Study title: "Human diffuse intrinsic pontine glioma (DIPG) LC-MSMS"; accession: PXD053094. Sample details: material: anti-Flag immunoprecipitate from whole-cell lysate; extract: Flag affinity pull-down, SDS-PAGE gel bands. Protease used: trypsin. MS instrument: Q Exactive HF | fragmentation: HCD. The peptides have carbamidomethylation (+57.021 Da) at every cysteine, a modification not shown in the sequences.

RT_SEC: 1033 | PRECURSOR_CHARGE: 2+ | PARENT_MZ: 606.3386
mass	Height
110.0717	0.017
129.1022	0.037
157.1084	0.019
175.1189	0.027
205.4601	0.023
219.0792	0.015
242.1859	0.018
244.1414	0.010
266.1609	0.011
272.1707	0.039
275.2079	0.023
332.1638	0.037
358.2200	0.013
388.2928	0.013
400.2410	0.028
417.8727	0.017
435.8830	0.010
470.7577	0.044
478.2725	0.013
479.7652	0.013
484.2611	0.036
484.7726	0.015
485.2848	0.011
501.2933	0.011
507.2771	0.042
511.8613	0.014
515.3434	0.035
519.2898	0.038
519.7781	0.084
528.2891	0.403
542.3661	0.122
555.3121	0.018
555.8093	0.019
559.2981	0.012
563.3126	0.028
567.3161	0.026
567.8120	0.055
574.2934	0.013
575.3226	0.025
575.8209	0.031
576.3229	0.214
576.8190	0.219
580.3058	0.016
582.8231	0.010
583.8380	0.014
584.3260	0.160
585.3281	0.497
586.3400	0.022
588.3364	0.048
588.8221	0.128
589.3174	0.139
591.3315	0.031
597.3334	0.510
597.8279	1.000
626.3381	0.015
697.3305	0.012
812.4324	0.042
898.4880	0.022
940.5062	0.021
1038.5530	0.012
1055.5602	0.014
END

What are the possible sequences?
{"RSRPETGRPR": 0.99}

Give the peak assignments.
| m/z | ion |
|---|---|
| 157.1084 | y1-H2O |
| 175.1189 | y1 |
| 244.1414 | b2 |
| 272.1707 | y2 |
| 400.2410 | b3 |
| 470.7577 | b8²⁺ |
| 484.7726 | y8²⁺ |
| 485.2848 | y4 |
| 519.2898 | b9²⁺ |
| 519.7781 | y9-NH3²⁺ |
| 528.2891 | y9²⁺ |
| 586.3400 | y5 |
| 597.3334 | parent-H2O²⁺ |
| 597.8279 | parent-NH3²⁺ |
| 626.3381 | b5 |
| 812.4324 | y7 |
| 940.5062 | b8 |
| 1038.5530 | y9-NH3 |
| 1055.5602 | y9 |

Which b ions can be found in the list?
b2, b3, b5, b8 and b9.

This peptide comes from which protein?
Putative ribosomal protein eS10-like (RPS10P5, Q9NQ39), residues 107 to 116; it is shared, with other genes numbering 1.

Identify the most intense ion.
m/z 597.8279 is identified as parent-NH3²⁺, representing the whole peptide after loss of ammonia.